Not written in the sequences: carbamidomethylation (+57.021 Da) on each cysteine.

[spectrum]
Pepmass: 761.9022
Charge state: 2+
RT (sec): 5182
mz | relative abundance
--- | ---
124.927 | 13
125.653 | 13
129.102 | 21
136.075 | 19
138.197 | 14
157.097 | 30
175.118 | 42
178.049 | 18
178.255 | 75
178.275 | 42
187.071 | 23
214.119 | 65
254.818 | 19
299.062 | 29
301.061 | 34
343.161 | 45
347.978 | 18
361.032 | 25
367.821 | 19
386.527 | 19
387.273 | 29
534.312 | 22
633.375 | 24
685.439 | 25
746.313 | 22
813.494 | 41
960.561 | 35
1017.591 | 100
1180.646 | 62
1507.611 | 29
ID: (carb)-LGEYGFQNAILVR
Match confidence: medium
Competing matches: (carb)-LGEYGFQNALIVR, very low
Leucine and isoleucine cannot be told apart here.
Observed mass: 1521.790 Da
Assignments, assuming the first: 175.118 -> y1+ | 387.273 -> y3+ | 685.439 -> y6+ | 813.494 -> y7+ | 960.561 -> y8+ | 1017.591 -> y9+ | 1180.646 -> y10+ | 157.097 -> b1+ | 214.119 -> b2+ | 343.161 -> b3+ | 129.102 -> a1+ | 187.071 -> internal-GE | 136.075 -> immonium Y

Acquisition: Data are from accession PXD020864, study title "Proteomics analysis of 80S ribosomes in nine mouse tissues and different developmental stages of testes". Origin (species): Mus musculus. Sample details: material: kidney; time: adult; extract: 80S ribosome (monosome) proteins. The peptides come from proteins digested with trypsin. Spectra from Orbitrap Fusion Lumos, fragmentation method HCD.